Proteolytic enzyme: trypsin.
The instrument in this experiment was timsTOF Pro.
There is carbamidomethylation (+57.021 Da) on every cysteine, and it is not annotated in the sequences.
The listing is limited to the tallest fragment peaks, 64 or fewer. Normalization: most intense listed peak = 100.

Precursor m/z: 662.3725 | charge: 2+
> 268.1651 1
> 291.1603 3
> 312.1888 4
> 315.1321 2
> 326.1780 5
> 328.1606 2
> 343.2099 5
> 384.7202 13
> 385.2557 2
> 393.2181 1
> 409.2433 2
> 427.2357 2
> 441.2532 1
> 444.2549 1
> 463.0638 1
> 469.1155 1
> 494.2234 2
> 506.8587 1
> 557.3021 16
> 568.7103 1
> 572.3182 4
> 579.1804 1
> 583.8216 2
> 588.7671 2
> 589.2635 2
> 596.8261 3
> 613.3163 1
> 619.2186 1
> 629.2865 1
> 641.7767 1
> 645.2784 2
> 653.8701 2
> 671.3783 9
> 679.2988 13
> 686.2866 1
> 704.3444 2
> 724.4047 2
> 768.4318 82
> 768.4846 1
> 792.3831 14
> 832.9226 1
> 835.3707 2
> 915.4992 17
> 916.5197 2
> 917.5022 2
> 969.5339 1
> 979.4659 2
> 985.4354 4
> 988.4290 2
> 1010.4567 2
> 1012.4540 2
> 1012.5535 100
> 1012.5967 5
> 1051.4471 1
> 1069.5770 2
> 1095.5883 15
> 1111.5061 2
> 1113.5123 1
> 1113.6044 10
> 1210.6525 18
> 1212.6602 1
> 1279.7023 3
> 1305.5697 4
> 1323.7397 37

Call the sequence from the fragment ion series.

Precursor (2+) at m/z 662.3725: neutral mass 1322.730 Da.

Reading from the C-terminal end, the y series starts at water plus a proton (19.018):
y? 343.2099: +324.1921 = unidentified residues
y? 444.2549: +101.0450 = T
y? 572.3182: +128.0633 = Q
y? 671.3783: +99.0601 = V
y? 768.4318: +97.0535 = P
y? 915.4992: +147.0674 = F
y? 1012.5535: +97.0543 = P
y? 1113.6044: +101.0509 = T
y? 1210.6525: +97.0481 = P
How far from the last y ion to MH+? 113.09 = L/I

Take a proton (1.007) as the start and read the b series from the N-terminus:
b? 312.1888: +311.1815 = unidentified residues
b? 409.2433: +97.0545 = P

These steps get as far as LPTPFPVQT{324.1921}, leaving the gaps open. Mass does not tell L from I, so L stands for either.

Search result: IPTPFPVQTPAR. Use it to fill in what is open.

PAR accounts for the 324.1921 gap (calc. 324.191).
Its calculated mass is 1322.735 Da, and the precursor gives 1322.730.

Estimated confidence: secure, 99%
Fragment annotation:
  312.1888 b3
  326.1780 y3-NH3
  343.2099 y3
  384.7202 y7^2
  409.2433 b4
  444.2549 y4
  557.3021 y10^2
  572.3182 y5
  596.8261 y11-H2O^2
  671.3783 y6
  768.4318 y7
  915.4992 y8
  1012.5535 y9
  1095.5883 y10-H2O
  1113.6044 y10
  1210.6525 y11
  1323.7397 precursor